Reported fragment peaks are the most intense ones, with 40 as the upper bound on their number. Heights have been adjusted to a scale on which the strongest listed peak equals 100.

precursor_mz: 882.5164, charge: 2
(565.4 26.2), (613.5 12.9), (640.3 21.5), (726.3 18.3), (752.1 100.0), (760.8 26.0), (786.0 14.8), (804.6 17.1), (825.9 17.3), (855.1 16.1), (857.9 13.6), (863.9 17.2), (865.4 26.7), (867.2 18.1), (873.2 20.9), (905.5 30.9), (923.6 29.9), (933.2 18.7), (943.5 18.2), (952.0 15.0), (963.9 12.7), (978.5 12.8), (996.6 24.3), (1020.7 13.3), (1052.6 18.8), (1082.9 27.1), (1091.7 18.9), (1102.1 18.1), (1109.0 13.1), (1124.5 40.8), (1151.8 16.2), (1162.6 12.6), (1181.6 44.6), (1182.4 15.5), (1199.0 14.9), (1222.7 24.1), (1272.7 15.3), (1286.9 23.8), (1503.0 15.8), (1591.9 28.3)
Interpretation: VVTELALDTGTVSPLLK[Label:13C(6)15N(2)] - medium
Measured neutral mass: 1763.018 Da
Assigned peaks:
1181.6 → b12-18
905.5 → y9-18
923.6 → y9
1591.9 → b16-18
565.4 → y5
1222.7 → y12
726.3 → b7
804.6 → y8-18
1151.8 → y11
613.5 → b6

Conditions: The sample is from Staphylococcus aureus subsp. aureus str. Newman. Proteolysis: trypsin. Which fragmentation method? CID. Fragment tolerance: 0.5 m/z.